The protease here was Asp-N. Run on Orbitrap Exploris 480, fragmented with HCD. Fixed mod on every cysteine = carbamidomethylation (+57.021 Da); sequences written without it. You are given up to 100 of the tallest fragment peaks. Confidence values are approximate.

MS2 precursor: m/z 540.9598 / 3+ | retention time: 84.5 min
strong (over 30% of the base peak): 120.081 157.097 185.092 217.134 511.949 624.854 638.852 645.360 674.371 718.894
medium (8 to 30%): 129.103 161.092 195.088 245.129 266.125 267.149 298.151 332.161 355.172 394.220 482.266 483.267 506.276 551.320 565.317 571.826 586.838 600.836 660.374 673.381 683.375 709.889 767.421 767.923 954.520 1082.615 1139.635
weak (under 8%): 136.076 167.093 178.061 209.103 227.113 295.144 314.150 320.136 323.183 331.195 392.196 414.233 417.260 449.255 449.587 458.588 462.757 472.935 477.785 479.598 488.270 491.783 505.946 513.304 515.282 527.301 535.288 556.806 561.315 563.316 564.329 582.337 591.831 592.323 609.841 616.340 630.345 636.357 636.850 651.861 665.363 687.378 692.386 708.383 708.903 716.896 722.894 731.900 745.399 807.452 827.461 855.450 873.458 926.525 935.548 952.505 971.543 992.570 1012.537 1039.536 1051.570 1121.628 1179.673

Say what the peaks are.
y2+: 161.09
y3+: 298.15
y4+: 355.17
y5+: 483.27
y6+: 582.34
y7+: 745.40
y8+: 873.46
y9++: 515.28
y10++: 571.83
y11++: 645.36
y12++: 718.89
y12+++: 479.60
y13++: 767.42
y13+++: 511.95
b2+: 185.09
b3+: 332.16
b8+: 1039.54
y9-NH3+: 1012.54
y10-NH3++: 563.32
y11-NH3++: 636.85
b3-H2O+: 314.15
b10-H2O++: 624.85
a2+: 157.10
precursor-NH3+++: 535.29
internal-GH-CO: 167.09
internal-GH: 195.09
internal-HA: 209.10
internal-PF-CO: 217.13
internal-PF: 245.13
internal-GHA: 266.13
internal-FF-CO: 267.15
internal-FF: 295.14
internal-KGH: 323.18
internal-PFF: 392.20
internal-KGHA: 394.22
internal-FLR: 417.26
internal-LRQY: 561.32
internal-FFLR: 564.33
imm F: 120.08
imm Y: 136.08
y13++ isotope: 767.92

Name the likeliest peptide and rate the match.
- SPFFLRQYVKGHAA - firm